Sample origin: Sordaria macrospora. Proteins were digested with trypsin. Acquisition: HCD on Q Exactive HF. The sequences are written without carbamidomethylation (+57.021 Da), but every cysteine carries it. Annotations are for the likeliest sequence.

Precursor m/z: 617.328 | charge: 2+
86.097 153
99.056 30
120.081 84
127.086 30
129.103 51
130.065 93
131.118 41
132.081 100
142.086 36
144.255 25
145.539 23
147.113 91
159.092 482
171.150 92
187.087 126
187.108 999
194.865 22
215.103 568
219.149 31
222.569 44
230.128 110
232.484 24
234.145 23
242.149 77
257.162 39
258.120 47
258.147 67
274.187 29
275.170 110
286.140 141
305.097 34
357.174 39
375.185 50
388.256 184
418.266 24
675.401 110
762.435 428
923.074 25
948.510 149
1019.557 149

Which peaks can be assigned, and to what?
- 147.11: y1 +K
- 275.17: y2 +Q
- 388.26: y3 +L
- 675.40: y6 +STV
- 762.44: y7 +S
- 948.51: y8 +W
- 1019.56: y9 +A
- 215.10: b2 +DV
- 286.14: b3 +A
- 129.10: y1-H2O
- 257.16: y2-H2O
- 187.11: a2
- 258.15: a3
- 242.15: internal LQ
- 375.19: internal SSTV
- 86.10: Imm-L/I
- 159.09: Imm-W

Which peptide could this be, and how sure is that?
  DVAWSSTVLQK (high, 99%)